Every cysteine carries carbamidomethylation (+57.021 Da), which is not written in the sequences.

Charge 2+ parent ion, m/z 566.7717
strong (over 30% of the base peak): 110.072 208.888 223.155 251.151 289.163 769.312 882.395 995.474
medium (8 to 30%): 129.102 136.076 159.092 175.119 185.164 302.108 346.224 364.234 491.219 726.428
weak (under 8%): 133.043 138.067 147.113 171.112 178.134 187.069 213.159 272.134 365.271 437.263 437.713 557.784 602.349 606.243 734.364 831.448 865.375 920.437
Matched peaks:
175.119,y1 +R
289.163,y2 +N
491.219,y4 +SD
606.243,y5 +D
769.312,y6 +Y
882.395,y7 +L
995.474,y8 +L
251.151,b2 +HL
364.234,b3 +L
272.134,y2-NH3
865.375,y7-NH3
346.224,b3-H2O
223.155,a2
110.072,imm(H)
136.076,imm(Y)
Match: HLLYDSDNR, 0.99
Molecular formula: C48H73N15O17; Calculated mass: 1131.5309 Da; Precursor mass error: -1.8 ppm; Share of listed intensity explained: 75%; Backbone bonds with an ion: 7 of 8; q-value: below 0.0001; Organism: Liquorilactobacillus hordei; Precursor neutral mass: 1131.529 Da; Residues whose order the peaks leave open: S6-D7

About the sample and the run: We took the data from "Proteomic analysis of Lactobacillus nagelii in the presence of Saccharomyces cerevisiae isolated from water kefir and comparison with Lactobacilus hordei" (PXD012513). The protein sample was treated with trypsin for digestion. Precursors were fragmented using HCD; instrument: Q Exactive HF.